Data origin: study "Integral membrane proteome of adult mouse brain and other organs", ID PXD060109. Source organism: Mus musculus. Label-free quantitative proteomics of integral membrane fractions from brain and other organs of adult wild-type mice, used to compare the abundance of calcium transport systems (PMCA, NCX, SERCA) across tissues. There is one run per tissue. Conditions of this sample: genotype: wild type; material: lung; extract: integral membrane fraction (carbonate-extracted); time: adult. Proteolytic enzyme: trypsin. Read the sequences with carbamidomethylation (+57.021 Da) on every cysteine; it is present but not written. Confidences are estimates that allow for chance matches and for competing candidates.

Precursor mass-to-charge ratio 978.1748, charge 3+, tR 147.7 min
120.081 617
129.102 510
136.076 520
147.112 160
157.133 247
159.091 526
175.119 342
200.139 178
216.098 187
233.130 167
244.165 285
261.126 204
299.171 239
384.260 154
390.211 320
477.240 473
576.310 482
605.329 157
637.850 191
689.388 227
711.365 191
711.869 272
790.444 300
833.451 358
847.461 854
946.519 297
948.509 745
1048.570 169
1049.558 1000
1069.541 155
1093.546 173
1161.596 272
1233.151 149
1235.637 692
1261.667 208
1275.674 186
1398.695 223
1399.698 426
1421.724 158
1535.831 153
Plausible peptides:
  KFSLEDLLTNIM(ox)IYWTTGTIVSSQR, 99%
Error: -0.9 ppm | Backbone bonds with an ion: 17 of 24 | Taxon: Mus musculus
Fragment annotation: 120.081 is imm. F; 136.076 is imm. Y; 159.091 is imm. W; 175.119 is y1; 216.098 is int. TN; 233.130 is int. IM(ox)-CO; 261.126 is int. IM(ox); 390.211 is y3; 477.240 is y4; 576.310 is y5; 605.329 is b5; 637.850 is b11^2; 689.388 is y6; 711.365 is b12^2; 711.869 is b12^2 13C; 790.444 is y7; 833.451 is b7; 847.461 is y8; 946.519 is b8; 948.509 is y9; 1049.558 is y10; 1161.596 is b10; 1235.637 is y11; 1398.695 is y12; 1421.724 is b12